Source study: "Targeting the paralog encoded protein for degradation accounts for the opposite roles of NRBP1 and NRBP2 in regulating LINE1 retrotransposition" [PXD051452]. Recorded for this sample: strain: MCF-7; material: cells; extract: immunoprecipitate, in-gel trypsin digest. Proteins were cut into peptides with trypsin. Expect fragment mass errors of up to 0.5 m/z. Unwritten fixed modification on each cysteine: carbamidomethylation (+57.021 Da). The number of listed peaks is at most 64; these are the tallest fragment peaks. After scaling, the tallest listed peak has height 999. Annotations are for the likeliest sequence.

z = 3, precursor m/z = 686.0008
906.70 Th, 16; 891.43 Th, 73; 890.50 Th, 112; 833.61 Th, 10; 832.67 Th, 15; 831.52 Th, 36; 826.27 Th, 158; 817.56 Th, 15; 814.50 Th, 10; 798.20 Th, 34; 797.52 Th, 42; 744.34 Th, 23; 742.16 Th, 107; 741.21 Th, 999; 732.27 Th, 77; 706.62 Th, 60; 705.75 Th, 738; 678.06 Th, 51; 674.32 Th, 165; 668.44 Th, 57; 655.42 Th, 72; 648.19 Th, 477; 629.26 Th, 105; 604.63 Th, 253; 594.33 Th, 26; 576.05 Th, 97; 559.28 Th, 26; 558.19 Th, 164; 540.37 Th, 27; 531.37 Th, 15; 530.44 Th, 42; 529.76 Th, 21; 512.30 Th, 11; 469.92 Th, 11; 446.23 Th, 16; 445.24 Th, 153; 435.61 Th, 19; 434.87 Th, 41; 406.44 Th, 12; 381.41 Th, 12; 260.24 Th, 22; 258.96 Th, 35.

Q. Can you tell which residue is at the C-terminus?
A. R = arginine.

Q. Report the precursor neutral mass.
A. Mass (neutral) 2054.981 Da, computed as (m/z − 1.00728) × 3.

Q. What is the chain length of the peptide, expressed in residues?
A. Number of residues: 22.

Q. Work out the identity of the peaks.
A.
b2-H2O+	258.96
y6+	558.19
b5+ or y13++	576.05
y14++	604.63
b6-H2O+	629.26
y15++	648.19
y7+	655.42
y16++	705.75
y17++	741.21
y18++	797.52
y19++	826.27
y20++	890.50

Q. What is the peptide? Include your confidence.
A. EM(+15.99)EGLADSGPGGAGRPAAVAAR
Estimated probability: 99%

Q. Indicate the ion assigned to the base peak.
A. m/z 741.21 is identified as y17++, representing the last 17 residues (ADSGPGGAGRPAAVAAR), charge 2+.

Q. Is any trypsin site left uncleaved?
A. No missed cleavages.

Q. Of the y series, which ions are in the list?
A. y6, y7, y14, y15, y16, y17, y18, y19 and y20.